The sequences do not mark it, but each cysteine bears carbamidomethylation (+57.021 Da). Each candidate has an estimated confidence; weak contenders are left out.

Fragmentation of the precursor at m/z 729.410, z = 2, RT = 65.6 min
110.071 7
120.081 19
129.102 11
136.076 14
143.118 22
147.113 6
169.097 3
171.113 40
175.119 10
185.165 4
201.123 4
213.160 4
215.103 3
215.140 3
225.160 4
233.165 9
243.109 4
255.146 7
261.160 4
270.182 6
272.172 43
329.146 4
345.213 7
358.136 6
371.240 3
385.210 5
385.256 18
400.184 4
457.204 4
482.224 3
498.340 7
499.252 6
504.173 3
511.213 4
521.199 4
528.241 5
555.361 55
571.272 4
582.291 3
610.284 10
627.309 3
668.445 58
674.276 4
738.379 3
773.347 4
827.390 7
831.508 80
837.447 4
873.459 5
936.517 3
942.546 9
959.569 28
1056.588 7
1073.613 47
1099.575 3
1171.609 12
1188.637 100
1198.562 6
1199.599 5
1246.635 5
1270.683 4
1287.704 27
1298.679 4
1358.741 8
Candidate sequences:
#1 VAVDNQYLGLIPR, very high, 99%
Mods: none; Molecular formula: C66H108N18O19; Matched intensity: 81%; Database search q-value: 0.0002; Neutral mass: 1456.805 Da; Cleavage: one end was not made by the enzyme
Fragment assignments: {"1188.637": "y10+", "831.508": "y7+", "668.445": "y6+", "555.361": "y5+", "1073.613": "y9+", "272.172": "y2+", "171.113": "b2+", "959.569": "y8+", "1287.704": "y11+", "143.118": "a2+", "385.256": "y3+", "136.076": "imm. Y", "1171.609": "y10-NH3+", "175.119": "y1+", "610.284": "b6-NH3+", "942.546": "y8-NH3+", "1358.741": "y12+", "255.146": "y2-NH3+", "498.340": "y4+", "1056.588": "y9-NH3+", "270.182": "b3+", "499.252": "b5+", "358.136": "int DNQ", "385.210": "b4+", "521.199": "int DNQY", "1270.683": "y11-NH3+", "773.347": "b7-NH3+", "243.109": "int NQ", "400.184": "int AVDN", "329.146": "int VDN", "457.204": "int VDNQ", "215.103": "int VD", "627.309": "b6+", "482.224": "b5-NH3+"}

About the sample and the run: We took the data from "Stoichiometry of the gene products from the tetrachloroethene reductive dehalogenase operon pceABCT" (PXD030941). Digestion: trypsin. Note that the instrument was Orbitrap Exploris 480.